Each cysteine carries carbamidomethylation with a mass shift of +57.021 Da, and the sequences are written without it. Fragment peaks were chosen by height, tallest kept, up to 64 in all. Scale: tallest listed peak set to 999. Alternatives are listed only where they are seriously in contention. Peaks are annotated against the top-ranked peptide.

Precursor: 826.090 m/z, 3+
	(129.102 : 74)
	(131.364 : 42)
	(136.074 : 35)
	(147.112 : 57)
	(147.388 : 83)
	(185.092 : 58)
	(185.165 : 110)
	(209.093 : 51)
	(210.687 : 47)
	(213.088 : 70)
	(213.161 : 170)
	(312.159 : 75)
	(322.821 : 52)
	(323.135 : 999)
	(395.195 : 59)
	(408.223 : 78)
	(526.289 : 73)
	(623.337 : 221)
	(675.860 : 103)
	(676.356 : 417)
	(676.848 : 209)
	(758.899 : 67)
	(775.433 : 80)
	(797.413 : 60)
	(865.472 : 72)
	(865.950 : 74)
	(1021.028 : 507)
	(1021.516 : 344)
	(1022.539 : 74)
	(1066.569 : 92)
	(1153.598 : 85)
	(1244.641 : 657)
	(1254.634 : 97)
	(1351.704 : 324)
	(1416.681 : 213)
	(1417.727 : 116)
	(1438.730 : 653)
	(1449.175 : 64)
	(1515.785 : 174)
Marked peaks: 209.093 [b2+] | 312.159 [int(PDV)] | 323.135 [b3+] | 526.289 [int(PDVTL)] | 775.433 [y6+] | 1021.028 [y18++] | 1244.641 [y10+] | 1416.681 [y12+] | 1515.785 [y13+]
Possible peptides:
1. [Gln->pyro-Glu]-QPNLPDVTLVGDPKEDKEEITR	highly likely
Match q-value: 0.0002
Source protein: Src substrate cortactin isoform X1 (LOC113499222, A0A7E5W471)
Precursor neutral mass: 2475.248 Da
Order taken from the database: Q1-P2, P5-L9, G11-D12, P13-D16, K17-R22

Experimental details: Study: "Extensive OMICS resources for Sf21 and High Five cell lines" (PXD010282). Species listed for the study: Spodoptera frugiperda and Trichoplusia ni. Sample details: strain: High Five; material: cells; extract: tryptic peptides, high pH reversed-phase prefractionated; method: MaxQuant Andromeda peak list, HCD FTMS. Protein digestion was performed with trypsin. Where isotope peaks gave a fragment's charge, it was converted to its singly charged m/z.